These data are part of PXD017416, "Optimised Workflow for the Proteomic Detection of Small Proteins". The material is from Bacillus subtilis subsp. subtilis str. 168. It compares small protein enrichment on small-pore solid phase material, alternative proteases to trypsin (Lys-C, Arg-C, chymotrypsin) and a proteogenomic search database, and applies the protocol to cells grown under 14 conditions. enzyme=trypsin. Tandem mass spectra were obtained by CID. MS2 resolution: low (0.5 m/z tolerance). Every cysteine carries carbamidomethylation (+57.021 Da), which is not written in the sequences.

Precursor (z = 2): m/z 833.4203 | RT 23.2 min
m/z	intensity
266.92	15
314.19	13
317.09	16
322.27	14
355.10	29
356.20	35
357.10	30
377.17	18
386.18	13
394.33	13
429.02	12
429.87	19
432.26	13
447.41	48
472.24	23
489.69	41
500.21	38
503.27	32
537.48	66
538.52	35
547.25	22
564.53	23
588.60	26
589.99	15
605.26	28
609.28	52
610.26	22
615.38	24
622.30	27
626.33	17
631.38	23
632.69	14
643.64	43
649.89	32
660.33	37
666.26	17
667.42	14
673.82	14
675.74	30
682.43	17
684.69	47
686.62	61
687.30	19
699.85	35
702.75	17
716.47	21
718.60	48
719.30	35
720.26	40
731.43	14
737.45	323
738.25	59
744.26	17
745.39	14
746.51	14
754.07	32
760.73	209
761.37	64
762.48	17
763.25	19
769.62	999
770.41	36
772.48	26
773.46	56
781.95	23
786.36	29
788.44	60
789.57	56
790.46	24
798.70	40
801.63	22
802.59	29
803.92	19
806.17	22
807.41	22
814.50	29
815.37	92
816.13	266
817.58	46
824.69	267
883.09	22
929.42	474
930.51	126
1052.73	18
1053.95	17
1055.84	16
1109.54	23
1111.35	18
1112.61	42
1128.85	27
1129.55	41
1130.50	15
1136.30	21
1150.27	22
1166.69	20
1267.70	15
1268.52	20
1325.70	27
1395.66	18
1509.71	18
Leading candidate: RNASAGGSLDAERFSK [almost certain]
Modified residues: none; Molecular formula: C68H112N24O25; Theoretical neutral mass: 1664.8230 Da; Cleavages seen: 6 of 15; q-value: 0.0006; Source protein: Surfactin synthase subunit 1 (srfAA, P27206); Protein positions: 214-229; Taxon: Bacillus subtilis; Residues the ladder does not order: R1-A5, G7-L9, A11-E12, R13-S15
Matched peaks: a5 = 472.24, b5 = 500.21, y4 = 537.48, y6 = 737.45, y6 M+1 = 738.25, b15(2+) = 760.73, b9 = 814.50, prec-H2O(2+) = 824.69, b10 = 929.42, b10 M+1 = 930.51, y10 = 1109.54, b12-NH3 = 1112.61, b12 = 1129.55, b12 M+1 = 1130.50, y11 = 1166.69